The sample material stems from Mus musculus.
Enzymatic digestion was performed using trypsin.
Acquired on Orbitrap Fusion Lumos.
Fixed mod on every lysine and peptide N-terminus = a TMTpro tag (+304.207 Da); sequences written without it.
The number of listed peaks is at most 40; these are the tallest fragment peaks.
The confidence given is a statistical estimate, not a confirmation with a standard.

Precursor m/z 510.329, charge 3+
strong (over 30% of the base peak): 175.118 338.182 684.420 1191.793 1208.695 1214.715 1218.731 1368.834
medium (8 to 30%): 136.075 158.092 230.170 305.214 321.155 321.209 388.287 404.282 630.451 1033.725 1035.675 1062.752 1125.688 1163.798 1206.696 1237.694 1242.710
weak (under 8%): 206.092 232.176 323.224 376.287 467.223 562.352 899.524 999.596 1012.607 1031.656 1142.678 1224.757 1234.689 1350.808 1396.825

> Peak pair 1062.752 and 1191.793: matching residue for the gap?
Taking the difference yields 129.041, in agreement with glutamate (E), residue mass 129.043.

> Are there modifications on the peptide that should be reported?
No modification to report.

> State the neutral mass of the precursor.
Evaluating 3 × (m/z − 1.00728) gives 1527.965 Da.

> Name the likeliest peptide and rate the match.
#1 VLLKEYR (prob. 95%)
#2 VLIKEYR (prob. 5%)
Leucine and isoleucine cannot be told apart here.

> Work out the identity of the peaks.
- 338.18: y2
- 1191.79: b5
- 175.12: y1
- 1062.75: b4
- 404.28: b1
- 305.21: cleaved tag
- 136.08: immonium Y
- 1125.69: y6
- 630.45: b3
- 321.16: y2-NH3
- 1163.80: a5
- 158.09: y1-NH3
- 376.29: a1
- 1012.61: y5
- 467.22: y3
- 899.52: y4

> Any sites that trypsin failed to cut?
The chain stayed uncut after K4, which makes 1.

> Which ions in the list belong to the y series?
y1, y2, y3, y4, y5 and y6.

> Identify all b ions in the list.
b1, b3, b4 and b5.